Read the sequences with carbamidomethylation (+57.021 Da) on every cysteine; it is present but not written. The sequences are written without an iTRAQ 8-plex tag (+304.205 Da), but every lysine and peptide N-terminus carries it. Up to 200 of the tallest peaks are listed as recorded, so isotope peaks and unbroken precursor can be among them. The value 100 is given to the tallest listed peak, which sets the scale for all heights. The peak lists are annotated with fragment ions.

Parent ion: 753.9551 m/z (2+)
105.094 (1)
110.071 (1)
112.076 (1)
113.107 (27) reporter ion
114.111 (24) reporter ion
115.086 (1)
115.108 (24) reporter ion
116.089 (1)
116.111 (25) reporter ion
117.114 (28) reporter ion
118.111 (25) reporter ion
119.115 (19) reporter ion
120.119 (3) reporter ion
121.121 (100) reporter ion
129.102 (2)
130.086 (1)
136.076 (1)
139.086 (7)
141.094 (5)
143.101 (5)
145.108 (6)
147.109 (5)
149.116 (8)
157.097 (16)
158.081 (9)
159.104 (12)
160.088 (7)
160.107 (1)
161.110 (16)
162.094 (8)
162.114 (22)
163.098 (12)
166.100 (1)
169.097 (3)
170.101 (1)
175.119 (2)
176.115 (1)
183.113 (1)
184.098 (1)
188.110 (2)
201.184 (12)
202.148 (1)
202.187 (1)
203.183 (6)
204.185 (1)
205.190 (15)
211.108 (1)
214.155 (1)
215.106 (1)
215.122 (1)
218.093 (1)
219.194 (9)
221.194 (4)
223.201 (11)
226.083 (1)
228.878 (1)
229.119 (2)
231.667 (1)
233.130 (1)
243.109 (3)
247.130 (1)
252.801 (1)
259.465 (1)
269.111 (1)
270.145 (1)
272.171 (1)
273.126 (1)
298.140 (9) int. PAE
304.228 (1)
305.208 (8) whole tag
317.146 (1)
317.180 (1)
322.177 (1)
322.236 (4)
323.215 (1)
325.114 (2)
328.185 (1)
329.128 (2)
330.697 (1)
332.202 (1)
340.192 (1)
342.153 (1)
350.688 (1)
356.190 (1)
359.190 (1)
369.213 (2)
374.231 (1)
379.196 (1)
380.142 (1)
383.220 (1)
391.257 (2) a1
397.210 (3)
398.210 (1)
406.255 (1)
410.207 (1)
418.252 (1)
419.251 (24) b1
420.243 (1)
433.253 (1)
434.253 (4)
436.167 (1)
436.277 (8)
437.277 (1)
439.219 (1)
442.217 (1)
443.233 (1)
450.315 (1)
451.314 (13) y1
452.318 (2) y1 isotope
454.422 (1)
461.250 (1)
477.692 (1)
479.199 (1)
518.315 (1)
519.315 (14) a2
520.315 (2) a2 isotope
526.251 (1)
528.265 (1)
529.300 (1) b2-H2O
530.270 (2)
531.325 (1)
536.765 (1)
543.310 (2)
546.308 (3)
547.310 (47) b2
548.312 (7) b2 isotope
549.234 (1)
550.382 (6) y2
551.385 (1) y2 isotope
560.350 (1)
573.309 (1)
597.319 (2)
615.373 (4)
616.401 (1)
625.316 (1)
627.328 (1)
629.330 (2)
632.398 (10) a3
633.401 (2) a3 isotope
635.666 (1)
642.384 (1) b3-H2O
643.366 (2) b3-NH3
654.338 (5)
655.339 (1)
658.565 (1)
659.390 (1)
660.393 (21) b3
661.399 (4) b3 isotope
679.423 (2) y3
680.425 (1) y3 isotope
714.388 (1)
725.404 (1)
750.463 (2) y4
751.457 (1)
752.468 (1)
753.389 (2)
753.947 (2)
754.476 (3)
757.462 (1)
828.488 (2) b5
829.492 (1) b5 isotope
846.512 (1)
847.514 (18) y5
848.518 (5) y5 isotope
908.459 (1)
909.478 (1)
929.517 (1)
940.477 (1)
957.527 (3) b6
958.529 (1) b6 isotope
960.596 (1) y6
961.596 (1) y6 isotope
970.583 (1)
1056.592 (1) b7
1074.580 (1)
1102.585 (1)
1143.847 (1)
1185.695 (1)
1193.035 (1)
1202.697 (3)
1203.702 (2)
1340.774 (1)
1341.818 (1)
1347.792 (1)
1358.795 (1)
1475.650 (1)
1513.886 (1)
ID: NQIPAEVK
Est. probability: 99%
Competing matches: none
Elemental formula: C53[13C]14H115N17[15N]2O19
Calculated monoisotopic mass: 1505.9027 Da
Matched intensity: 59%
Protein: Cytochrome f (petA, A0T0C9)
Neutral mass: 1505.896 Da
Residues whose order the peaks leave open: none

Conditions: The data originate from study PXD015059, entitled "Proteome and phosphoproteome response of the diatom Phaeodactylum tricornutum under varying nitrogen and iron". The sample comes from Phaeodactylum tricornutum. Experimental condition: material: cells. The sample was digested using trypsin. Instrument of acquisition: LTQ Orbitrap Velos.